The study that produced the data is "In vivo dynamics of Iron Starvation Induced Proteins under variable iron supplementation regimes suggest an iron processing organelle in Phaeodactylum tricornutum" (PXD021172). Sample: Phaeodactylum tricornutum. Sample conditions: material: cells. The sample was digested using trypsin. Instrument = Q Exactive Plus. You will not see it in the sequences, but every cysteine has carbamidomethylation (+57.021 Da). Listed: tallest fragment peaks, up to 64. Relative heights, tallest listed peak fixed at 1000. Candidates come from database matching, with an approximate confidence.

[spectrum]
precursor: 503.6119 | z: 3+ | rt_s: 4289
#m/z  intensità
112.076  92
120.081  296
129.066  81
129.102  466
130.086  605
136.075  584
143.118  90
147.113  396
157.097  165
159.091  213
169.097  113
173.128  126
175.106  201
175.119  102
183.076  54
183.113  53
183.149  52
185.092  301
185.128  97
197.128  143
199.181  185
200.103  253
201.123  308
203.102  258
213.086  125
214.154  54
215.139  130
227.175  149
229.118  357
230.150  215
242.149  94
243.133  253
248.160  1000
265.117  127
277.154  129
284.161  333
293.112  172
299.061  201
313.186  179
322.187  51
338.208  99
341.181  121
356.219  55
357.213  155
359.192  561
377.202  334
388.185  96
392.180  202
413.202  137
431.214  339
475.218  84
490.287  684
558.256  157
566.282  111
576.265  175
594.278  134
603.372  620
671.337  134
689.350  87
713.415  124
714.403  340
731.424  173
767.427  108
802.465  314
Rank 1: TTVEYLAQLLETK
Certainty: 0.99
PTMs: none; Formula: C68H113N15O23; Theoretical neutral mass: 1507.8134 Da; Share of listed intensity explained: 82%; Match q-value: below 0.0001; Protein: Acetyl-coa carboxylase (ACC1, B7G7S4); Protein's organism: Phaeodactylum tricornutum; Order not shown by the fragments: V3-E4
Fragment annotation:
| m/z | ion |
|---|---|
| 129.102 | y1-H2O |
| 130.086 | y1-NH3 |
| 136.075 | imm. Y |
| 147.113 | y1 |
| 173.128 | int(TV-CO) |
| 175.106 | a2 |
| 183.113 | int(TV-H2O) |
| 185.092 | b2-H2O |
| 185.128 | int(LA) |
| 199.181 | int(LL-CO) |
| 200.103 | int(AQ) |
| 201.123 | int(TV) |
| 203.102 | b2 |
| 214.154 | int(QL-CO) |
| 215.139 | int(LE-CO) |
| 227.175 | int(LL) |
| 229.118 | int(VE) |
| 230.150 | y2-H2O |
| 242.149 | int(QL) |
| 243.133 | int(LE) |
| 248.160 | y2 |
| 265.117 | int(EY-CO) |
| 277.154 | int(YL) |
| 284.161 | b3-H2O |
| 293.112 | int(EY) |
| 313.186 | int(LAQ) |
| 338.208 | int(LLE-H2O) |
| 356.219 | int(LLE) |
| 357.213 | y6-H2O^2 |
| 359.192 | y3-H2O |
| 377.202 | y3 |
| 392.180 | int(VEY) |
| 413.202 | b4-H2O |
| 431.214 | b4 |
| 490.287 | y4 |
| 566.282 | a5 |
| 576.265 | b5-H2O |
| 594.278 | b5 |
| 603.372 | y5 |
| 689.350 | b6-H2O |
| 713.415 | y6-H2O |
| 714.403 | y6-NH3 |
| 731.424 | y6 |
| 802.465 | y7 |